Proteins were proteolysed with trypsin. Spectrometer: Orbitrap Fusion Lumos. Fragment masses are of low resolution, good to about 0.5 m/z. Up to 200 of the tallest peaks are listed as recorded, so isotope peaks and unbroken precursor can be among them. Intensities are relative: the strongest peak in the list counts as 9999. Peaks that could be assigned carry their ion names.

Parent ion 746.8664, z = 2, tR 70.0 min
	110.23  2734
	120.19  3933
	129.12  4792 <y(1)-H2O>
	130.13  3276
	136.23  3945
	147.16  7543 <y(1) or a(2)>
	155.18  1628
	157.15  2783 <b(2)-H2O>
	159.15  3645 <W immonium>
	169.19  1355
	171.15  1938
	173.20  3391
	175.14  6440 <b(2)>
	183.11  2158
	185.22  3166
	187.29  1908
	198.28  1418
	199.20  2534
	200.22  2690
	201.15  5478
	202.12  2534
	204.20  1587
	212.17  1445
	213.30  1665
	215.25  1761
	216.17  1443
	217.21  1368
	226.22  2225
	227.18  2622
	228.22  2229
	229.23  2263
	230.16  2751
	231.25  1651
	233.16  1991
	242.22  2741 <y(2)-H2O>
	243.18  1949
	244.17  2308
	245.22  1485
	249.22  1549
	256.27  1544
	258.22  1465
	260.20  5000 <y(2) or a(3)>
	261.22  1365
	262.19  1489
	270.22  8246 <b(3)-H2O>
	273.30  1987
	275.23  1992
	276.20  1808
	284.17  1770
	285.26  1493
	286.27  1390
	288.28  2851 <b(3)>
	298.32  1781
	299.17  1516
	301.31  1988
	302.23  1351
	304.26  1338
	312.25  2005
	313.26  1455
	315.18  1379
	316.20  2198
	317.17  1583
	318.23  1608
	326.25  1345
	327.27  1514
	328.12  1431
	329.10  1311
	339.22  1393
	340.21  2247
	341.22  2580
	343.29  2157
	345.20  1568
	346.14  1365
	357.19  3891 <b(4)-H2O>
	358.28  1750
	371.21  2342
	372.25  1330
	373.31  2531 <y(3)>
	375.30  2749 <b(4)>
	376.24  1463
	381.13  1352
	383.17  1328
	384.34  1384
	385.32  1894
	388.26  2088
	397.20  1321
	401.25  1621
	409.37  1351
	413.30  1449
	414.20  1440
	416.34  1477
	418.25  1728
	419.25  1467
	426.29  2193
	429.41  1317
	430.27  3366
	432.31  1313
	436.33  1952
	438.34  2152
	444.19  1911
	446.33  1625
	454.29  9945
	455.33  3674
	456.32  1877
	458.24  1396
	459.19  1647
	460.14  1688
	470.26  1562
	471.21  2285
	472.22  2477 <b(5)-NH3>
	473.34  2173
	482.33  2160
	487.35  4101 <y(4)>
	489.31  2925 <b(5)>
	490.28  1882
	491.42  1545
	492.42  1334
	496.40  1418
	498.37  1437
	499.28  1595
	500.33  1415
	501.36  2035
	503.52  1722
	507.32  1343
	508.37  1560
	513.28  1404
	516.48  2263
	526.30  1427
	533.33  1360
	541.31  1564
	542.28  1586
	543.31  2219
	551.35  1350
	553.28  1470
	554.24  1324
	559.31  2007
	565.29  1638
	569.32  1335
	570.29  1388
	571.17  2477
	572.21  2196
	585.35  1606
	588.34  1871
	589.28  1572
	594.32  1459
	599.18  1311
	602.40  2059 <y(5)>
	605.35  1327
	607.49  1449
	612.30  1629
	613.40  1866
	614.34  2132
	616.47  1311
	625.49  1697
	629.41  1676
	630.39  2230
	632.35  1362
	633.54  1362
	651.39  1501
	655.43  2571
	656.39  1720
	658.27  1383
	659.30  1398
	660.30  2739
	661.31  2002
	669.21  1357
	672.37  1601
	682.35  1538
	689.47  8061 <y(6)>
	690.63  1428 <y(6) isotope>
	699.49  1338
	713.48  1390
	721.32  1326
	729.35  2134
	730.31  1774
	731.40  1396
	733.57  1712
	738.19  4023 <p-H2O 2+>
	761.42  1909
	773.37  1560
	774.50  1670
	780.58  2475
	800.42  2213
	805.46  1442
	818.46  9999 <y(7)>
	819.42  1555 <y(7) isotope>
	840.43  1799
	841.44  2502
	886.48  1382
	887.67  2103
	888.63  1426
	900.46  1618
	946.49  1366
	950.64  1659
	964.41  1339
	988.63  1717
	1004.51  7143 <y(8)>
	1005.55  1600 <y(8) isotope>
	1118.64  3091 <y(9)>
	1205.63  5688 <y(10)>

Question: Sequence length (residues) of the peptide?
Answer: Peptide length = 13 residues.

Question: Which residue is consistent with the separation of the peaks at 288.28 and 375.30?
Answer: The gap comes to 87.02. The residue that fits is serine (S), residue mass 87.03.

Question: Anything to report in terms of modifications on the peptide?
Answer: Nope.

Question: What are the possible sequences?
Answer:
1. SSLSNWESDNLLK | secure, 99%

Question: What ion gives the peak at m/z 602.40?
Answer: The peak at m/z 602.40 is the ion y(5), which here means the last 5 residues (DNLLK), charge 1+.